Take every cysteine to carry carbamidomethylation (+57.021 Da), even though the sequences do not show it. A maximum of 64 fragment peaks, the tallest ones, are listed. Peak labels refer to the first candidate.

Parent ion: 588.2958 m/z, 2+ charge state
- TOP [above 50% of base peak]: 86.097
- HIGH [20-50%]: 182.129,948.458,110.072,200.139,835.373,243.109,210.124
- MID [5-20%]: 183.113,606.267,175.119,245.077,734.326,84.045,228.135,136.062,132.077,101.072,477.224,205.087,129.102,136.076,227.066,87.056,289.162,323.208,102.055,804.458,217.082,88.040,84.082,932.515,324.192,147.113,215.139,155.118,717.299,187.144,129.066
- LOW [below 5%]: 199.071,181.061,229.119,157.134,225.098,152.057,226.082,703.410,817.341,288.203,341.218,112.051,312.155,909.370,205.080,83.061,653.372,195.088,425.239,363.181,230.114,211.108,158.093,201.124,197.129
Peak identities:
- 86.097: L/I immonium
- 948.458: y8
- 200.139: a2
- 835.373: y7
- 210.124: b2-H2O
- 606.267: y5
- 175.119: y1
- 734.326: y6
- 84.045: E-H2O immonium
- 228.135: b2
- 101.072: a1
- 477.224: y4
- 87.056: N immonium
- 323.208: b3-H2O
- 102.055: E immonium
- 324.192: b3-NH3
- 215.139: internal-LT
- 717.299: y6-NH3
- 187.144: internal-LT-CO
- 341.218: b3
- 425.239: b4-NH3
- 363.181: y3
- 230.114: internal-TQ
- 211.108: b2-NH3
- 158.093: y1-NH3
- 197.129: internal-LT-H2O
First choice: QVLTQENGMR
Chance of being right: 99%
Mods: none
Chemical formula: C47H82N16O17S
Theoretical neutral mass: 1174.5765 Da
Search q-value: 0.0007
Neutral mass: 1174.577 Da
Residues whose order the peaks leave open: Q1-V2, G8-M9

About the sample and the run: The digesting enzyme was trypsin. Recorded on Q Exactive.